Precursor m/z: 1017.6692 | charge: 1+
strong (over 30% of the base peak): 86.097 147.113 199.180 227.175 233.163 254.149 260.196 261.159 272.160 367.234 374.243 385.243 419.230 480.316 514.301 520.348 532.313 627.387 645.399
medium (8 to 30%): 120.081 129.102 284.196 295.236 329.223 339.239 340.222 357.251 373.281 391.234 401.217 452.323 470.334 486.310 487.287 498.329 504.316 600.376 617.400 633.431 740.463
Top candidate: IIGTIFIIK (very high)
Modified residues: none
Calculated mass: 1016.6634 Da
Precursor error: -1.5 ppm
Intensity explained: 78%
Bond coverage: 7 of 8
Protein match: HLA class II histocompatibility antigen, DR alpha chain (HLA-DRA, P01903)
Residues: 232-240
Protein's organism: Homo sapiens
Residues the ladder does not order: none
Assigned peaks: immonium L/I at 86.097, immonium F at 120.081, y1-H2O at 129.102, y1 at 147.113, a2 at 199.180, b2 at 227.175, internal IF-CO at 233.163, internal IGT-H2O at 254.149, y2 at 260.196, internal IF at 261.159, internal IGT at 272.160, b3 at 284.196, a4 at 357.251, b4-H2O at 367.234, y3 at 373.281, internal IFI at 374.243, b4 at 385.243, internal GTIF at 419.230, a5 at 470.334, b5-H2O at 480.316, b5 at 498.329, y4 at 520.348, a6 at 617.400, b6-H2O at 627.387, y5 at 633.431, b6 at 645.399, b7-H2O at 740.463

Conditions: Species sampled: Homo sapiens. Recorded for this sample: material: kidney tumour tissue; clinical group: renal cell carcinoma; extract: HLA class I immunopeptides (W6/32 immunoprecipitation); fraction: 8. No protease was used to prepare these peptides. Mass spectrometer used: Q Exactive HF.